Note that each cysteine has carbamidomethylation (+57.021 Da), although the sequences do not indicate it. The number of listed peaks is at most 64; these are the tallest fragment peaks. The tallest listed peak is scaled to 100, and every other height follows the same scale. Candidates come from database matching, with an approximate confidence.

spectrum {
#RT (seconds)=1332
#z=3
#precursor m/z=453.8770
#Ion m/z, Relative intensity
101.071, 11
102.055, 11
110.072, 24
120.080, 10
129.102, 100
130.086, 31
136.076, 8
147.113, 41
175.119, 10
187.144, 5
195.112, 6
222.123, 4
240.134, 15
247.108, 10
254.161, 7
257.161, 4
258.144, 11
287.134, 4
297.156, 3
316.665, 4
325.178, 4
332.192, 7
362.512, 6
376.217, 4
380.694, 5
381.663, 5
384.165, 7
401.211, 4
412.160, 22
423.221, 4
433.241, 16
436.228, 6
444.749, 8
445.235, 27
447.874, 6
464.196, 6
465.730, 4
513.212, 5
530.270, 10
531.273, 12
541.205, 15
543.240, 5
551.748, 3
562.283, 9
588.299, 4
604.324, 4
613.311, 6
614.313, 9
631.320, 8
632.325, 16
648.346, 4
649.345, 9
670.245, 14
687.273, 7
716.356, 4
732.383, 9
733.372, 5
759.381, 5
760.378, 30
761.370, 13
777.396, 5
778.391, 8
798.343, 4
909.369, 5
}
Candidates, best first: {"[-17.0265]-QYHEEKETGQK": "secure"}
Mods: cyclisation to pyroglutamate on the N-terminus | Formula: C58H86N16O22 | Precursor mass error: -0.8 ppm | Explained intensity: 56% | Cleavages seen: 8 of 10 | From protein: Endoplasmic reticulum lectin 1 (Erlec1, Q8VEH8) | Measured neutral mass: 1358.609 Da
Marked peaks:
m/z 101.071: immonium Q
m/z 102.055: immonium E
m/z 110.072: immonium H
m/z 129.102: y1-H2O
m/z 130.086: y1-NH3
m/z 136.076: immonium Y
m/z 147.113: y1
m/z 247.108: a2
m/z 257.161: y2-H2O
m/z 258.144: y2-NH3
m/z 287.134: int(TGQ)
m/z 332.192: y3
m/z 362.512: y9³⁺
m/z 384.165: a3
m/z 401.211: y7-H2O²⁺
m/z 412.160: b3
m/z 433.241: y4
m/z 447.874: precursor-H2O³⁺
m/z 464.196: b7²⁺
m/z 465.730: y8-H2O²⁺
m/z 513.212: a4
m/z 541.205: b4
m/z 562.283: y5
m/z 670.245: b5
m/z 798.343: b6
m/z 909.369: b7-H2O

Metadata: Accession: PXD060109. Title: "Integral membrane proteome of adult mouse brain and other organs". The material is from Mus musculus. Experimental condition: genotype: wild type; material: kidney; extract: integral membrane fraction (carbonate-extracted); time: adult. Proteins were cut into peptides with trypsin.